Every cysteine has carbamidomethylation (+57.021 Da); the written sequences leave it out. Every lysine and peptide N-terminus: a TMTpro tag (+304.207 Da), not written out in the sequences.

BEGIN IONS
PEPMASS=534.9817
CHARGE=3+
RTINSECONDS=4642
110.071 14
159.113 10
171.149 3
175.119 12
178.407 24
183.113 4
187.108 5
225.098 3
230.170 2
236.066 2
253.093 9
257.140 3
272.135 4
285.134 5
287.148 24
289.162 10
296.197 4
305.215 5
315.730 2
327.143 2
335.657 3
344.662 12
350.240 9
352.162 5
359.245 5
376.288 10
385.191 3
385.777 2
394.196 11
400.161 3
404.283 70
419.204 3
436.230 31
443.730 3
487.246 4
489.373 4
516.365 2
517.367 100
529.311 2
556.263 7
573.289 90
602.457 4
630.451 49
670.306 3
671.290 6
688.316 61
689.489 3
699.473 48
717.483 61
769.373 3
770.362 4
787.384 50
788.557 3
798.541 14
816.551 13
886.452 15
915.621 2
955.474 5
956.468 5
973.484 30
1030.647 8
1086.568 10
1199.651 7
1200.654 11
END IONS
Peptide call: VLLSVVDHFNR
Assignment confidence: 99%
Not ruled out: none close
Calculated monoisotopic mass: 1601.9214 Da | Mass error: +1.2 ppm | Share of listed intensity explained: 92% | Backbone bonds with an ion: 10 of 10 | Protein: 26S proteasome non-ATPase regulatory subunit 7 (PSMD7, P51665) | Observed mass: 1601.923 Da
Annotated peaks:
110.071,imm H
159.113,int SV-CO
175.119,y_1+
187.108,int SV
225.098,int DH-CO
253.093,int DH
257.140,int HF-CO
272.135,y_2-NH3+
285.134,int HF
287.148,y_4++
289.162,y_2+
305.215,cleaved tag
335.657,y_5-H2O++
344.662,y_5++
352.162,int VDH
376.288,a_1+
385.191,y_6-H2O++
394.196,y_6++
400.161,int DHF
404.283,b_1+
419.204,y_3-NH3+
436.230,y_3+
443.730,y_7++
487.246,y_8++
489.373,a_2+
517.367,b_2+
556.263,y_4-NH3+
573.289,y_4+
602.457,a_3+
630.451,b_3+
670.306,y_5-H2O+
671.290,y_5-NH3+
688.316,y_5+
689.489,a_4+
699.473,b_4-H2O+
717.483,b_4+
769.373,y_6-H2O+
770.362,y_6-NH3+
787.384,y_6+
788.557,a_5+
798.541,b_5-H2O+
816.551,b_5+
886.452,y_7+
915.621,b_6+
955.474,y_8-H2O+
973.484,y_8+
1030.647,b_7+
1086.568,y_9+
1199.651,y_10+

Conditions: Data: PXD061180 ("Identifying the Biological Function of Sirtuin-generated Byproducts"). Sample species: Homo sapiens. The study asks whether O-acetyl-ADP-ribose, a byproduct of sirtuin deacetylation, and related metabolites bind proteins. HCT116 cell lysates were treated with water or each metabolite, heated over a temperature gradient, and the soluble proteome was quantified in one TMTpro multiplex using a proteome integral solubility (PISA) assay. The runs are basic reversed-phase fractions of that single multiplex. The sample: strain: HCT116; material: cell lysate; extract: soluble fraction after 48-58 °C heat gradient; multiplexed treatments: water control, O-acetyl-ADP-ribose, ADP-ribose, nicotinamide, NAD, AMP (1 mM each). Digested with trypsin. Instrument used: Orbitrap Fusion Lumos. Fragmentation used: HCD.